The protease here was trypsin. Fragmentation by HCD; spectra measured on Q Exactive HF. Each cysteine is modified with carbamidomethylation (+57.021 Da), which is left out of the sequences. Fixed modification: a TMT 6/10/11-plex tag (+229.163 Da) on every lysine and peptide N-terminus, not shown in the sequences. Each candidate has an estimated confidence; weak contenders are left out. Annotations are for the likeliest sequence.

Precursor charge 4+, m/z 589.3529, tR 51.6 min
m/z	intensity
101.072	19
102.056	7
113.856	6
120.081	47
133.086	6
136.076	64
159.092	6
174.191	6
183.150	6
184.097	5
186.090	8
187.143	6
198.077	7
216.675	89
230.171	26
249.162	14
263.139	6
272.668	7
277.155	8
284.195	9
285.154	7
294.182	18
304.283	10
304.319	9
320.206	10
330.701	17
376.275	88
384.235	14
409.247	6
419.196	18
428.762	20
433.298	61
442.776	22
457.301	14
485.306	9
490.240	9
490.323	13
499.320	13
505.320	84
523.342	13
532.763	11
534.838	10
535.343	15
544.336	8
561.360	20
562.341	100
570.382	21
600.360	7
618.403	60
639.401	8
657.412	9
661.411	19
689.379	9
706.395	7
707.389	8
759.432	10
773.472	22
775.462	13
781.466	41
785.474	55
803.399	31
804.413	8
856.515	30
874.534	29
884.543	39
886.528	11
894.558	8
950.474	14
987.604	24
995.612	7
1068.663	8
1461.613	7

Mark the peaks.
m/z 376.28: y(1) +K
m/z 433.30: y(2) +G
m/z 562.34: y(3) +E
m/z 661.41: y(4) +V
m/z 457.30: b(2) +IN
m/z 570.38: b(3) +I
m/z 657.41: b(4) +S
m/z 785.47: b(5) +Q
m/z 884.54: b(6) +V
m/z 1068.66: b(8) +IA
m/z 544.34: y(3)-H2O
m/z 272.67: y(3)-H2O++
m/z 639.40: b(4)-H2O
m/z 284.20: int. VIA
m/z 285.15: int. VGQ
m/z 101.07: immonium Q
m/z 102.06: immonium E
m/z 230.17: cleaved tag

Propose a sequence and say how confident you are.
- INISQVIAVVGQQNVEGK, 0.99

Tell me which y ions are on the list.
y1, y2, y3 and y4.